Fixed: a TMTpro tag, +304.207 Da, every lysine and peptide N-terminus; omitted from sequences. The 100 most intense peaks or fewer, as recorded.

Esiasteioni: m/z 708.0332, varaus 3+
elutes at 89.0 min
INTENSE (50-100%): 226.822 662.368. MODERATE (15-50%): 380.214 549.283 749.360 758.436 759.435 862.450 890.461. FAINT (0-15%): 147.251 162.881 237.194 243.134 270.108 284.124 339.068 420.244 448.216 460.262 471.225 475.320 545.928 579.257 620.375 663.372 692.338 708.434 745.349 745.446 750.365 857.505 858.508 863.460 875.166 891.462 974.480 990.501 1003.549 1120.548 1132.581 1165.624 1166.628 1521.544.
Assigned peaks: 662.368 = b3+, 749.360 = y7+, 890.461 = b5+, 549.283 = b2+, 862.450 = y8+, 663.372 = b3+ M+1, 750.365 = y7+ M+1, 891.462 = b5+ M+1, 1003.549 = b6+, 579.257 = y5+, 990.501 = y9+, 863.460 = y8+ M+1, 1132.581 = b7+, 243.134 = internal EL, 420.244 = b1+, 692.338 = y6+, 471.225 = internal ELPM, 448.216 = y4+
Proposed sequence: DELPMLEQIGIMTGDR
Est. probability: 0.99
PTMs: only the fixed ones; Chemical formula: C84[13C]7H153N21[15N]2O30S2; Intensity explained: 49%; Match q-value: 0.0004; From protein: Uncharacterized protein (Bd3269, Q6MI98); Protein's organism: Bdellovibrio bacteriovorus; Neutral mass: 2121.078 Da; Order not shown by the fragments: P4-M5, T13-R16

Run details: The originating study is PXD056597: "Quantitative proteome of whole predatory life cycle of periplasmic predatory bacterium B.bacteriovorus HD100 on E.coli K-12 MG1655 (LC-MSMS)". This sample is of Bdellovibrio bacteriovorus HD100 origin. The sample: strain: HD100 and K-12 MG1655; material: cell pellet; genotype: wild type; medium: Ca/HEPES buffer. enzyme=trypsin. Spectra were acquired on Orbitrap Fusion Lumos.